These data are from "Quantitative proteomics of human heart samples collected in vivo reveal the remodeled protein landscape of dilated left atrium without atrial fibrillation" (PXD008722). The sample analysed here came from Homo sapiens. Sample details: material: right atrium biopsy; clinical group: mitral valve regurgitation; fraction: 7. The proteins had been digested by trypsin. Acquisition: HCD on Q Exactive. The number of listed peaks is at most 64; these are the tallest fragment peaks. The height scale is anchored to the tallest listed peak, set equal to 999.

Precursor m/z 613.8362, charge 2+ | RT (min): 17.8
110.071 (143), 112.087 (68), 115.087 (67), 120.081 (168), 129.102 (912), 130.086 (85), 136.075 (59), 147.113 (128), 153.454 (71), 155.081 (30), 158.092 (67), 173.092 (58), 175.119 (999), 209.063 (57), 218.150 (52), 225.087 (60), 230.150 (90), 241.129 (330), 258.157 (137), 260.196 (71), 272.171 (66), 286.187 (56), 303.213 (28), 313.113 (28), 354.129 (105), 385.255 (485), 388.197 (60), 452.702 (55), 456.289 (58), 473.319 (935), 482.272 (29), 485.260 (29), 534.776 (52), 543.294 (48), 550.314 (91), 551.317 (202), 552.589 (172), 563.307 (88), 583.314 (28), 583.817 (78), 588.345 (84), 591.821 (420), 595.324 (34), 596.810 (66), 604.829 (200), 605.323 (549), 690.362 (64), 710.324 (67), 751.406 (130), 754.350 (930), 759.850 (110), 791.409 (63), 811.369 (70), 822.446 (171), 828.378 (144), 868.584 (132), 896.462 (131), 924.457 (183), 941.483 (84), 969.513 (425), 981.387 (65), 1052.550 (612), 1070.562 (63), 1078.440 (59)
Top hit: TRFAYDGLKR - high, 99%
Modifications: none
Chemical formula: C55H87N17O15
Calculated mass: 1225.6568 Da
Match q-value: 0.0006
Protein: NADH-ubiquinone oxidoreductase 75 kDa subunit, mitochondrial (NDUFS1, P28331)
Protein's organism: Homo sapiens
Order taken from the database: none
Annotated peaks: 112.087 is R-NH3 immonium; 120.081 is F immonium; 136.075 is Y immonium; 158.092 is y1-NH3+; 175.119 is y1+; 241.129 is b2-NH3+; 258.157 is b2+; 286.187 is y2-NH3+; 303.213 is y2+; 388.197 is b3-NH3+; 456.289 is y4-NH3+; 473.319 is y4+; 485.260 is y8++; 563.307 is y9++; 588.345 is y5+; 604.829 is precursor-H2O++; 605.323 is precursor-NH3++; 751.406 is y6+; 754.350 is b6+; 811.369 is b7+; 822.446 is y7+; 896.462 is a8+; 924.457 is b8+; 969.513 is y8+; 1052.550 is b9+